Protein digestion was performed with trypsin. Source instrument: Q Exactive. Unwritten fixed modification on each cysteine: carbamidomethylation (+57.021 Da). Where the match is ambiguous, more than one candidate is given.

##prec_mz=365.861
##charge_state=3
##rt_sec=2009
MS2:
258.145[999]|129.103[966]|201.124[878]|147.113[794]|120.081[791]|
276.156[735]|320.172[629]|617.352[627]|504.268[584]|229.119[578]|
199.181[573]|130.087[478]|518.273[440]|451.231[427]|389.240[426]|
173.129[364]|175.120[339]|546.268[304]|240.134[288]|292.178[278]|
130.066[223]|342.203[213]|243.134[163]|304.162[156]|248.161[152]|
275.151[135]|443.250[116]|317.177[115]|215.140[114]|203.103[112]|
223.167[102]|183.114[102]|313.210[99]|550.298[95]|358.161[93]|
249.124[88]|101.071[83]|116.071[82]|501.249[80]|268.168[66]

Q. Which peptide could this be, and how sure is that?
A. RYPEVFER
P(correct): 98%

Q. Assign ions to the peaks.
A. 120.081 -> imm(F), 175.120 -> y1, 292.178 -> a2, 304.162 -> y2, 320.172 -> b2, 451.231 -> y3, 518.273 -> a4, 546.268 -> b4, 550.298 -> y4